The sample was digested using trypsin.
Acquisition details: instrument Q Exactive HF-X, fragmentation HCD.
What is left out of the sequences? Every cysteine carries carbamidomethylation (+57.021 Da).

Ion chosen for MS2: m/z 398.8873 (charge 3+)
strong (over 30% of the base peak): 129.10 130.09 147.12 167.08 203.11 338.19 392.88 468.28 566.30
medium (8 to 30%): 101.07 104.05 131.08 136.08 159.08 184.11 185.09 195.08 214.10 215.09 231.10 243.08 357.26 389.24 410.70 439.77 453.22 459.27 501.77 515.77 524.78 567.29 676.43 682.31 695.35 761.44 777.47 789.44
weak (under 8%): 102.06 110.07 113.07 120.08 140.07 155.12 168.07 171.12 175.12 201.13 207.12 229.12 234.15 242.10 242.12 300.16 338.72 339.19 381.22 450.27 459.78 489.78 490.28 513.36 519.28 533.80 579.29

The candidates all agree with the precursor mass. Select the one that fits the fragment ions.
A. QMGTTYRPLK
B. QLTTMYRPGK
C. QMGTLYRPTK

Answer: A (QMGTTYRPLK). Matches (b and y ions) = 9 for A, 2 for B and 6 for C.

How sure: almost certain
Fragment assignments: a1 101.07; Imm-M 104.05; y1-H2O 129.10; y1-NH3 130.09; Imm-Y 136.08; y1 147.12; b2-H2O 242.10; b2-NH3 243.08; y5^2+ 338.72; y3 357.26; y6^2+ 389.24; precursor-H2O^3+ 392.88; b7-H2O^2+ 410.70; y7^2+ 439.77; y8-H2O^2+ 459.27; y8^2+ 468.28; y4 513.36; b9-H2O^2+ 515.77; b9^2+ 524.78; y9^2+ 533.80; y5 676.43; y6 777.47